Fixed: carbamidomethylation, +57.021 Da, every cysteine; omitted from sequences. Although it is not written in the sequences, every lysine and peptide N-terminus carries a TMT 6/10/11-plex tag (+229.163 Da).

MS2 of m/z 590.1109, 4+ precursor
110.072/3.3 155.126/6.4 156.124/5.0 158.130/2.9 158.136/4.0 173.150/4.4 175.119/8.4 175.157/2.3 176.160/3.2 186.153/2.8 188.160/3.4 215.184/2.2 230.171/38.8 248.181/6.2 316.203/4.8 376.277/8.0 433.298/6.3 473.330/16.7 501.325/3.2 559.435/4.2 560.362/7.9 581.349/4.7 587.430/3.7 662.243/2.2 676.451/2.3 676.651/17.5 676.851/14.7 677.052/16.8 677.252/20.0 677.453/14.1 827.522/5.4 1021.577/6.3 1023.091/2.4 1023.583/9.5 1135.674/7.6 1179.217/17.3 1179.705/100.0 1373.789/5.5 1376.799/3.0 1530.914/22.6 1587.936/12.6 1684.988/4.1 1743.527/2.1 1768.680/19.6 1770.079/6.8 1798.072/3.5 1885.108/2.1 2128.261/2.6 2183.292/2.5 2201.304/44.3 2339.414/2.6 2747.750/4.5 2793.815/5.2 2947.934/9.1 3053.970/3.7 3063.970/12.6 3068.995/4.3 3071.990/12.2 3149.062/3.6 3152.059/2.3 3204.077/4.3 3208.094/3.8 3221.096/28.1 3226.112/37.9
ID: KVNEEKDGPISPK
Match confidence: strong
PTMs: only the fixed ones | Calculated monoisotopic mass: 2356.4137 Da | Precursor error: +0.3 ppm | Bonds covered: 7 of 12 | Species: Homo sapiens | Neutral mass: 2356.414 Da
Ions assigned: 376.277 [y(1)], 473.330 [y(2)], 560.362 [y(3)], 827.522 [y(6)], 587.430 [b(1)], 1530.914 [b(7)], 1587.936 [b(8)], 1684.988 [b(9)], 1798.072 [b(10)], 1885.108 [b(11)], 559.435 [a(1)], 1770.079 [a(10)], 1179.217 [precursor 2+], 230.171 [tag ion]

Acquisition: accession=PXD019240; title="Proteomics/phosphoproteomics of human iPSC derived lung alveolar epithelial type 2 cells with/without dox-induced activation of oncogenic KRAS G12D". Species sampled: Homo sapiens. Experimental condition: strain: iPSC line with NKX2-1 GFP and SFTPC tdTomato reporters; material: iPSC-derived alveolar epithelial type 2 cells; genotype: doxycycline-inducible KRAS G12D in AAVS1; extract: whole proteome; tmt mix: doxycycline vs vehicle. Peptides were produced with trypsin as the protease. The instrument used was Q Exactive HF-X. Fragment peaks have been charge-reduced to 1+ wherever their charge could be determined.